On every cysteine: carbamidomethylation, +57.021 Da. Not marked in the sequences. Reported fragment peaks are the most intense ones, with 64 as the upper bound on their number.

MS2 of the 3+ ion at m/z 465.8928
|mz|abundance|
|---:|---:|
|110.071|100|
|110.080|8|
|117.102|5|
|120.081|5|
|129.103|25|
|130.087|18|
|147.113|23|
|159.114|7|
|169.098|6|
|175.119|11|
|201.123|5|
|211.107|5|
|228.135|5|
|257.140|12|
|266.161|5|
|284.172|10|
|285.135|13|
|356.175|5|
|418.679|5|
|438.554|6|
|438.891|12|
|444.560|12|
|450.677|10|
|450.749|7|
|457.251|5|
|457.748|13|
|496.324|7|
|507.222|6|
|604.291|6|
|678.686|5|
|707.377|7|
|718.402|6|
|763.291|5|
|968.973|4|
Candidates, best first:
- HFAMEM(ox)HIVHK, 50%
- HFAM(ox)EMHIVHK, 45%
Observed mass: 1394.657 Da
Peak labels, assuming the first: 110.071 (imm H) | 120.081 (imm F) | 129.103 (y1-H2O) | 130.087 (y1-NH3) | 147.113 (y1) | 257.140 (a2) | 266.161 (y2-H2O) | 284.172 (y2) | 285.135 (b2) | 356.175 (b3) | 444.560 (precursor-CH4SO^3+) | 450.677 (b7^2+) | 496.324 (y4) | 507.222 (b8^2+) | 763.291 (b6)

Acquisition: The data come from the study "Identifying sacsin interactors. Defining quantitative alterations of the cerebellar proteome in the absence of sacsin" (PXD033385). The study's record names Homo sapiens and Mus musculus. Experimental condition: strain: C57BL/6; material: cerebellum; genotype: Sacs knockout; extract: whole tissue lysate (8 M urea); method: Orbitrap Exploris 480. Digestion protease: trypsin. Spectra were acquired by HCD fragmentation.